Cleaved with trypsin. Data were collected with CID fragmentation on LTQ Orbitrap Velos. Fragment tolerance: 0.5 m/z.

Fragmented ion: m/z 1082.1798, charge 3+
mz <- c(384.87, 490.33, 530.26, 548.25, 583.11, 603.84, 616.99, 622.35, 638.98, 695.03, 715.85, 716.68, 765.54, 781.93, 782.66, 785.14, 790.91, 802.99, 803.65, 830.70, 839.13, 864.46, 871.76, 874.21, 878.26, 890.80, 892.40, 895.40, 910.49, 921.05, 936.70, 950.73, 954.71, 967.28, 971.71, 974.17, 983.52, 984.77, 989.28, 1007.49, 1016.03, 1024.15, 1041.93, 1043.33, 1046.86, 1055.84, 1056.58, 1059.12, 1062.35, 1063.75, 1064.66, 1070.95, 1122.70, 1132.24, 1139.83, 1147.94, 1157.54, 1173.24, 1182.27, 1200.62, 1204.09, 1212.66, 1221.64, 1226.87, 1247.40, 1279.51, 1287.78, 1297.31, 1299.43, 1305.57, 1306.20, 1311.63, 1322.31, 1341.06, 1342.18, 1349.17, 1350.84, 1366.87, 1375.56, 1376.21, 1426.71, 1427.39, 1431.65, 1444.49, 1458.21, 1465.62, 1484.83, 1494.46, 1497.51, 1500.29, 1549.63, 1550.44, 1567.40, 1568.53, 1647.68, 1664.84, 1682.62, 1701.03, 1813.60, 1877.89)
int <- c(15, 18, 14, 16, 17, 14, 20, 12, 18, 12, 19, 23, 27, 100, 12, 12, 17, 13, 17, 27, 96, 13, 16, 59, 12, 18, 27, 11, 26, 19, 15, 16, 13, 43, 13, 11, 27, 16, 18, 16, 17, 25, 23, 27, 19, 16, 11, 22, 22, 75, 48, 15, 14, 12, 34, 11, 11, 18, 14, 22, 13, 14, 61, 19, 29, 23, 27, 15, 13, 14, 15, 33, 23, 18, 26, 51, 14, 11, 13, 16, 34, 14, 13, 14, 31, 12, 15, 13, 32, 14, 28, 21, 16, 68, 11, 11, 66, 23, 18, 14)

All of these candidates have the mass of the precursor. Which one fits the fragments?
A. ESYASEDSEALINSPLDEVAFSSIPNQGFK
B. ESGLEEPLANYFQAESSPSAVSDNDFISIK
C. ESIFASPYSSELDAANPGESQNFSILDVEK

Select C (ESIFASPYSSELDAANPGESQNFSILDVEK). Matched ions (b and y): 4 for A, 2 for B and 23 for C.

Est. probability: 99%
Ion assignments:
* 490.33 = y4
* 1279.51 = y11
* 1465.62 = y13 +GE
* 781.93 = y14(2+) +P
* 839.13 = y15(2+) +N
* 874.21 = y16(2+) +A
* 967.28 = y18(2+) +DA
* 1024.15 = y19(2+) +L
* 1132.24 = y21(2+) +SE
* 1305.57 = y24(2+) +PYS
* 1349.17 = y25(2+) +S
* 1458.21 = y27(2+) +FA
* 548.25 = b5
* 895.40 = b8 +SPY
* 1311.63 = b12
* 1497.51 = b14 +DA
* 1568.53 = b15 +A
* 785.14 = b15(2+)
* 1682.62 = b16 +N
* 983.52 = b19(2+) +PGE
* 1147.94 = b22(2+) +SQN
* 1221.64 = b23(2+) +F
* 530.26 = b5-H2O
* 1212.66 = b23-H2O(2+)
* 1426.71 = b13 or b27-H2O(2+)